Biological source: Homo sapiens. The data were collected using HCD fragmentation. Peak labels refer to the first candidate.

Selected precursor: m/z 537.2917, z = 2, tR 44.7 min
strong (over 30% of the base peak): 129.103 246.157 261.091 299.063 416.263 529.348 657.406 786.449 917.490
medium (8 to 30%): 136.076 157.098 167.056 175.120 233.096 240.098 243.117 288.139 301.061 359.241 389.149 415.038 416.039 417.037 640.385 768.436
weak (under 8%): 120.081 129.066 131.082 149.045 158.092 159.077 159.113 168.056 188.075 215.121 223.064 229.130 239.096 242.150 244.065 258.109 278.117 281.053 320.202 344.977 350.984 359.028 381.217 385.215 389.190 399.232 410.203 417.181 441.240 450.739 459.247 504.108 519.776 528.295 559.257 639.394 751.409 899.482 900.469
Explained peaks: 175.120 y1; 246.157 y2; 359.241 y3; 416.263 y4; 529.348 y5; 657.406 y6; 786.449 y7; 917.490 y8; 459.247 y8^2; 157.098 b2; 288.139 b3; 417.181 b4; 158.092 y1-17; 229.130 y2-17; 399.232 y4-17; 640.385 y6-17; 768.436 y7-18; 385.215 y7-17^2; 900.469 y8-17; 450.739 y8-17^2; 129.103 a2; 389.190 a4; 233.096 int(ME-28); 240.098 int(EQ-18); 242.150 int(QL); 258.109 int(EQ); 261.091 int(ME); 389.149 int(MEQ)
Plausible peptides:
- GVMEQLGIAR (confidence 0.99)
Mods: none | Formula: C45H80N14O14S | Precursor error: -1.0 ppm | Intensity explained: 75% | Bonds covered: 8 of 9 | Source protein: Neuroendocrine protein 7B2 (SCG5, P05408) | Location: 46-55 | Taxon: Homo sapiens | Measured neutral mass: 1072.569 Da | Order not fixed by the main ion series: G1-V2